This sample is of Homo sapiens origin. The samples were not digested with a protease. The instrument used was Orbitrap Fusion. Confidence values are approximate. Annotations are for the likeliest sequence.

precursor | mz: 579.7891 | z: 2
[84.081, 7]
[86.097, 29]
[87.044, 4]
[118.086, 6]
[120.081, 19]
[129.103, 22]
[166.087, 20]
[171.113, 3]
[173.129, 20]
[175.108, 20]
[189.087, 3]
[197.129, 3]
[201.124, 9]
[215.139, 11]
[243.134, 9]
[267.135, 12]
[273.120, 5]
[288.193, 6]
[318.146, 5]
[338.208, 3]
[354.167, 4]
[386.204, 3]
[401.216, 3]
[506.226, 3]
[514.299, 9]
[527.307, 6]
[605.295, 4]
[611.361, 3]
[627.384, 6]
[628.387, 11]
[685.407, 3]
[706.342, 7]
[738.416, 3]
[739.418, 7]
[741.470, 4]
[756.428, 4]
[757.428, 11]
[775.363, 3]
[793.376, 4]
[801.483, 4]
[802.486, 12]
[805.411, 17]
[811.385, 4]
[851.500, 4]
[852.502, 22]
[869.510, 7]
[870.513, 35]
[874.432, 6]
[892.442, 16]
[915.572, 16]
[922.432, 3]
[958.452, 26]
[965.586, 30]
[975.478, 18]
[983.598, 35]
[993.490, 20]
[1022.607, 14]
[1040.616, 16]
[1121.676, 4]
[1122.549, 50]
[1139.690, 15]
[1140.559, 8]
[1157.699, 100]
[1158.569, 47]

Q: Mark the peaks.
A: 1158.569: prec+, 86.097: L/I immonium, 958.452: y8+, 993.490: b9+, 166.087: y1+, 173.129: a2+, 120.081: F immonium, 975.478: b9-H2O+, 805.411: b7+, 892.442: b8+, 267.135: y2+, 201.124: b2+, 84.081: K-NH3 immonium, 706.342: b6+, 874.432: b8-H2O+, 811.385: y7+, 354.167: y3+, 793.376: y7-H2O+, 506.226: FKDD internal

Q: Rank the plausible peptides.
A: SLFKDDVSTF (near certain, 99%)
Apparently also in the isolation window: ELIKSGQLLGV (2+), giving 118.086: y1+, 175.108: y2+, 243.134: b2+, 288.193: y3+, 756.428: b7+, 801.483: y8+, 869.510: b8+